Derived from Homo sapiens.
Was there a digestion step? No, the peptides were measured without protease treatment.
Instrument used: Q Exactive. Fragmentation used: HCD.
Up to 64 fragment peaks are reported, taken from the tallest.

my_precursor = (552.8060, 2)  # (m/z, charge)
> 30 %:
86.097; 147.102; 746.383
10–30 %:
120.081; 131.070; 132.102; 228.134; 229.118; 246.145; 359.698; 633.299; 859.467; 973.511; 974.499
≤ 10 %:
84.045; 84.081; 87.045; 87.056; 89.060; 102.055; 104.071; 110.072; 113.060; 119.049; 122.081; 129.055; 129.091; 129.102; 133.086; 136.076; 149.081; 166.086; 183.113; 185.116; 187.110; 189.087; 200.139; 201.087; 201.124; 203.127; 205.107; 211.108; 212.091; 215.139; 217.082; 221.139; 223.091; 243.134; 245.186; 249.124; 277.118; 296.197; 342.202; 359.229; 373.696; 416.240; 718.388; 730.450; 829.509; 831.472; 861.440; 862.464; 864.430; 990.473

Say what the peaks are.
132.10 = y1 +L, 246.15 = y2 +N, 359.23 = y3 +L, 201.09 = b2 +AE, 633.30 = b5 +REF, 746.38 = b6 +I, 373.70 = b6++, 859.47 = b7 +L, 973.51 = b8 +N, 228.13 = y2-H2O, 229.12 = y2-NH3, 342.20 = y3-NH3, 718.39 = a6, 831.47 = a7, 249.12 = internal-EF-CO, 277.12 = internal-EF, 84.05 = Imm-E-H2O, 86.10 = Imm-L/I, 87.06 = Imm-N, 102.06 = Imm-E, 120.08 = Imm-F

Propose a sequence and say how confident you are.
AEREFILNL [0.99]